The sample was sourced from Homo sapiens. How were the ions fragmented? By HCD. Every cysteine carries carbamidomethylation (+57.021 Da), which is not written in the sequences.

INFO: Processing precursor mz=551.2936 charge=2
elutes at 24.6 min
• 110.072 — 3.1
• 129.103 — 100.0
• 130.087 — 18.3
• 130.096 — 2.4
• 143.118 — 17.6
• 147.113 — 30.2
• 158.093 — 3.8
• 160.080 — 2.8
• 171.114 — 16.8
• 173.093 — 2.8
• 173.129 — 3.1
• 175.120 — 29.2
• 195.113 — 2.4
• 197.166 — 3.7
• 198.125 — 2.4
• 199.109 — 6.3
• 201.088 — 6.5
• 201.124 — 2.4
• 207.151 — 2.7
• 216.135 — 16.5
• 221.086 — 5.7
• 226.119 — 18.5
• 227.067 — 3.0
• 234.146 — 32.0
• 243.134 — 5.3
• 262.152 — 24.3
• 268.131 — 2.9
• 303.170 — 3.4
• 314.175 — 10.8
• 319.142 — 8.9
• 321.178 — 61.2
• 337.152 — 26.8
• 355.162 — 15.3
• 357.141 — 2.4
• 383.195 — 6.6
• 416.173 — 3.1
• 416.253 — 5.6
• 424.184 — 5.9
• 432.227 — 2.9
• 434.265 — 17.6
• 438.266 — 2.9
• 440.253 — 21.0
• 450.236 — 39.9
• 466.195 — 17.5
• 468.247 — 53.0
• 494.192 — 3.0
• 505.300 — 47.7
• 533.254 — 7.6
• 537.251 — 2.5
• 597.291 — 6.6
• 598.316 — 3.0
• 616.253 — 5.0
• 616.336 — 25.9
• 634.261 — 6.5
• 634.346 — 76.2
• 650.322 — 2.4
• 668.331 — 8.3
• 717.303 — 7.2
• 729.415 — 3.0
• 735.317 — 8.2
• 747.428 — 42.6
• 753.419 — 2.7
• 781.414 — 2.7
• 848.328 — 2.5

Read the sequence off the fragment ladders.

Precursor m/z 551.2936 at 2+ works out to 1100.573 Da neutral mass.

For the y series, read from the C-terminus and start from water plus a proton (19.018):
y1 147.113: +128.095 = K
y2 234.146: +87.033 = S
y3 321.178: +87.032 = S
y4 434.265: +113.087 = L/I
y5 505.300: +71.035 = A
y6 634.346: +129.046 = E
y7 747.428: +113.082 = L/I
Between the last y ion and the whole peptide (MH+): 354.15 = a stretch that the mass alone does not identify

b ladder, read from the N-terminal end, beginning with a proton (1.007):
b 227.067: +226.060 = a stretch that the mass alone does not identify
b 355.162: +128.095 = K
b 468.247: +113.085 = L/I
b 597.291: +129.044 = E
b 668.331: +71.040 = A
b 781.414: +113.083 = L/I
What remains between the final b ion and the whole peptide (MH+, less water)? 302.16 = a stretch that the mass alone does not identify

These steps get as far as [226.060]KLEALSSK, leaving the gaps open. Read L as L or I.

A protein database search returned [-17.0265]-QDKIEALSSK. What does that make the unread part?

The gap of 226.060 is [-17.0265]-QD, calculated 226.059.
Calculated mass 1100.571 Da; observed 1100.573 Da.

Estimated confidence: 99%
Fragment annotation: 129.103 (y1-H2O), 634.346 (y6), 321.178 (y3), 468.247 (b4), 505.300 (y5), 747.428 (y7), 450.236 (b4-H2O), 234.146 (y2), 147.113 (y1), 337.152 (b3-H2O), 616.336 (y6-H2O), 440.253 (a4), 130.087 (y1-NH3), 434.265 (y4), 216.135 (y2-H2O), 355.162 (b3), 314.175 (IEA internal), 668.331 (b6), 597.291 (b5), 201.088 (EA internal), 416.253 (y4-H2O), 243.134 (IE internal), 303.170 (y3-H2O), 173.129 (LS-CO internal), 729.415 (y7-H2O), 227.067 (b2), 438.266 (y8^2), 173.093 (EA-CO internal), 753.419 (a7), 781.414 (b7), 650.322 (b6-H2O), 201.124 (LS internal)